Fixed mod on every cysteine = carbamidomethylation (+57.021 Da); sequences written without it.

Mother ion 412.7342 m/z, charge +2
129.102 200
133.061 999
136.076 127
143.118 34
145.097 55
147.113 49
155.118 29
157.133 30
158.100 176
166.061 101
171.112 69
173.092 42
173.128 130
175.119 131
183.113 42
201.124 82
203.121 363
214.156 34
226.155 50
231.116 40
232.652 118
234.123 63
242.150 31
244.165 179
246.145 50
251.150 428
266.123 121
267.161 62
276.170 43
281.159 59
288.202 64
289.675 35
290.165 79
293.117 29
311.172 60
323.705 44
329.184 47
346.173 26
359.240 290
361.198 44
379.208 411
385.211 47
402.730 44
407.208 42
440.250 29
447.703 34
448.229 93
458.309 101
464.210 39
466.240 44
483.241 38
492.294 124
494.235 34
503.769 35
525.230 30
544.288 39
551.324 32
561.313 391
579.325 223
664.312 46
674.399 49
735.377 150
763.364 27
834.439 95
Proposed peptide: IHQISLGG
Posterior probability: 0.95
Also possible: nothing close
Chemical formula: C36H61N11O11; Cleavages seen: 5 of 7; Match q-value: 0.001; Protein: Propionyl CoA carboxylase beta subunit (lpg1827, Q5ZUH1); Taxon: Legionella pneumophila; Specificity: one end was not made by the enzyme
Annotation:
133.061 y2
143.118 int. LG-CO
171.112 int. LG
173.128 int. IS-CO
183.113 int. IS-H2O
201.124 int. IS
214.156 int. QI-CO
242.150 int. QI
246.145 y3
251.150 b2
266.123 int. HQ
281.159 b5-H2O²⁺
290.165 b5²⁺
311.172 int. QIS-H2O
329.184 int. QIS
361.198 b3-H2O
379.208 b3
466.240 int. HQIS
492.294 b4
561.313 b5-H2O
579.325 b5
674.399 b6-H2O

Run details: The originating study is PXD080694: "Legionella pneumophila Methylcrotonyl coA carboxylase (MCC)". Organisms in this study: Legionella pneumophila subsp. pneumophila and Legionella pneumophila subsp. pneumophila str. Philadelphia 1. Sample details: strain: Philadelphia 1 (ATCC 33152); extract: StrepXT affinity purification, SDS-PAGE gel band. The protease here was trypsin. Spectra from Orbitrap Exploris 240.